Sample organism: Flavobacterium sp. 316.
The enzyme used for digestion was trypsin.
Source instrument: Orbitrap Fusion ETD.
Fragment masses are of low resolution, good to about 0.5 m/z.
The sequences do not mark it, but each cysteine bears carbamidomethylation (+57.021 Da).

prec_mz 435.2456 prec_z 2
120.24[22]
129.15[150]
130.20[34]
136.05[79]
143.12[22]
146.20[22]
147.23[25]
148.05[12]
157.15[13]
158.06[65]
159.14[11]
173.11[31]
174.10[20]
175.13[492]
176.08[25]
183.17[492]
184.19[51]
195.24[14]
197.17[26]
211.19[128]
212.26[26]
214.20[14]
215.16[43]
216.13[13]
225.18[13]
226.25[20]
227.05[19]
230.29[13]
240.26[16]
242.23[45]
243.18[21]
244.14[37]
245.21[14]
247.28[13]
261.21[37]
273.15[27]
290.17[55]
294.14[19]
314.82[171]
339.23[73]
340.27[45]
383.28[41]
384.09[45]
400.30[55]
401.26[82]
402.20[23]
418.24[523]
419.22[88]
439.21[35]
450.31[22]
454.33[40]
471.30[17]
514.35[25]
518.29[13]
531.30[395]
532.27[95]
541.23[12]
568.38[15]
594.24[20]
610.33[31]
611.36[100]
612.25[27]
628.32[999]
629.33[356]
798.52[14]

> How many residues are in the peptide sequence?
Peptide length = 8 residues.

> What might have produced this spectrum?
AGIPIQDR
Confidence: secure
Other candidates: nothing close

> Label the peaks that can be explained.
y5 at 628.32, y3 at 418.24, y1 at 175.13, y4 at 531.30, y5 iso1 at 629.33, y5 2+ at 314.82, b2 at 129.15, y5-NH3 at 611.36, y4 iso1 at 532.27, y3 iso1 at 419.22, y3-NH3 at 401.26, b4 at 339.23, y1-NH3 at 158.06, y2 at 290.17, b3 at 242.23, y5-H2O at 610.33, y5-NH3 iso1 at 612.25, y2-NH3 at 273.15, y4-NH3 at 514.35, y3-NH3 iso1 at 402.20

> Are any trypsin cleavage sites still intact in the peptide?
No missed sites.

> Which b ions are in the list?
b2, b3 and b4.